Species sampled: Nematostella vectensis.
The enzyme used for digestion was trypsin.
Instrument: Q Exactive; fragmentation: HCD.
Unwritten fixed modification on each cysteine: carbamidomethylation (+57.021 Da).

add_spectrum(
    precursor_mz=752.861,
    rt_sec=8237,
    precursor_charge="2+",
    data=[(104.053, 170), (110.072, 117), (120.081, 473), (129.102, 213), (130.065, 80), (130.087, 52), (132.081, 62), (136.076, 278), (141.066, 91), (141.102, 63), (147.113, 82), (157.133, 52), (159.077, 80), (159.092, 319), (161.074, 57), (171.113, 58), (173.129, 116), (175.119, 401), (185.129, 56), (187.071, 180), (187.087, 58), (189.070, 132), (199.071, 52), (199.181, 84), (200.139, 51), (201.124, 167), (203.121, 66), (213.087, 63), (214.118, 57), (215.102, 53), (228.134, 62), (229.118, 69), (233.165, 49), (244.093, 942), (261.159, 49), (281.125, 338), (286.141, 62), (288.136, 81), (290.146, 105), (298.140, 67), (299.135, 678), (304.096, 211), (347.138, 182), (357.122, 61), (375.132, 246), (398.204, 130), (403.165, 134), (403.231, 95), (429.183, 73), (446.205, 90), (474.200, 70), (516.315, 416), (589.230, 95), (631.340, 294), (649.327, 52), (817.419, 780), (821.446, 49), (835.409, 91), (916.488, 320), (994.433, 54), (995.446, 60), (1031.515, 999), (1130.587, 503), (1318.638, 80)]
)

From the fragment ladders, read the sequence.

Given a precursor m/z of 752.861 and a charge of 2+, the neutral mass equals 1503.707 Da.

The y-ion series, read from the C-terminus, with a start of 19.018 (water plus a proton):
y1 175.119: +156.101 = R
y2 290.146: +115.027 = D
y3 403.231: +113.085 = L/I
y4 516.315: +113.084 = L/I
y5 631.340: +115.025 = D
y6 817.419: +186.079 = W
y7 916.488: +99.069 = V
y8 1031.515: +115.027 = D
y9 1130.587: +99.072 = V
y11 1318.638: +188.051 = a mass that would fit G + M
Gap from the last y ion to MH+: 186.08 = a mass that would fit W, or A + D, or E + G

b series | from N-terminus | start H+ (1.007):
b? 187.071: +186.064 = a mass that would fit W, or A + D, or E + G
b? 244.093: +57.022 = G
b? 375.132: +131.039 = M
b? 474.200: +99.068 = V
b? 589.230: +115.030 = D

Putting the steps together: <186.064>GMVDVWDLLDR. This is not a full sequence. L is written for L/I.

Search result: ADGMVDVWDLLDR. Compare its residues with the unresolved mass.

Gap 186.064 -> AD (186.064)
Calculated mass 1503.703 Da; observed 1503.707 Da.

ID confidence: secure
Explained peaks: 1031.52 -> y8+, 244.09 -> b3+, 817.42 -> y6+, 1130.59 -> y9+, 516.32 -> y4+, 175.12 -> y1+, 916.49 -> y7+, 159.09 -> imm W, 631.34 -> y5+, 375.13 -> b4+, 304.10 -> DGM internal, 347.14 -> a4+, 187.07 -> b2+, 104.05 -> imm M, 201.12 -> DL-CO internal, 403.17 -> DGMV internal, 189.07 -> GM internal, 290.15 -> y2+, 589.23 -> b6+, 403.23 -> y3+, 446.21 -> a5+, 288.14 -> GMV internal, 1318.64 -> y11+, 159.08 -> a2+, 474.20 -> b5+, 229.12 -> DL internal, 357.12 -> b4-H2O+, 161.07 -> GM-CO internal, 215.10 -> VD internal